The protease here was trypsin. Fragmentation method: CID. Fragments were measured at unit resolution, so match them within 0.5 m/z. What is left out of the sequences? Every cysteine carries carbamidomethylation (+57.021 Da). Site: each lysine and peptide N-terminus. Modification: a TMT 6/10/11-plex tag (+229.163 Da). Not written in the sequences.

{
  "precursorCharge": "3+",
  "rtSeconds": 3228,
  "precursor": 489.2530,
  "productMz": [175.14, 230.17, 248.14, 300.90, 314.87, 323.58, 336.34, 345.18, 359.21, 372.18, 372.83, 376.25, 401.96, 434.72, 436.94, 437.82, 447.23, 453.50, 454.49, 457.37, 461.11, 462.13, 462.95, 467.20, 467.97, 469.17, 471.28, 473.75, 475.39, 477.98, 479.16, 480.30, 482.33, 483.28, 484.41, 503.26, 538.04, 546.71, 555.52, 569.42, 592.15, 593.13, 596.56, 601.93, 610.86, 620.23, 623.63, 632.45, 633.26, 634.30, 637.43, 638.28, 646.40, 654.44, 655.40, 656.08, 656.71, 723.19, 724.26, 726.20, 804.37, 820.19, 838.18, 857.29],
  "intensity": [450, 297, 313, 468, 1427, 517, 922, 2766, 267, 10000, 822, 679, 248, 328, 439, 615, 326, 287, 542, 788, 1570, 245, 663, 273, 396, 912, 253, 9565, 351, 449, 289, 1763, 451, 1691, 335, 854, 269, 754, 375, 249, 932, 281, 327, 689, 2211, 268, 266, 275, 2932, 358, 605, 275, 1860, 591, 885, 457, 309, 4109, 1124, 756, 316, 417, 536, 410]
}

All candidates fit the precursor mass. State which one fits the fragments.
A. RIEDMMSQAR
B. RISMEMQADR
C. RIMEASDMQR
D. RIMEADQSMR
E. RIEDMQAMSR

The answer is A.

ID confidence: 0.99
Peaks accounted for:
  175.14 y1+
  461.11 y4+
  592.15 y5+
  723.19 y6+
  838.18 y7+
  314.87 b3++
  372.18 b4++
  503.26 b6++
  546.71 b7++
  610.86 b8++
  646.40 b9++
  471.28 a2+
  483.28 parent-H2O+++
  462.13 y4+ isotope
  593.13 y5+ isotope
  724.26 y6+ isotope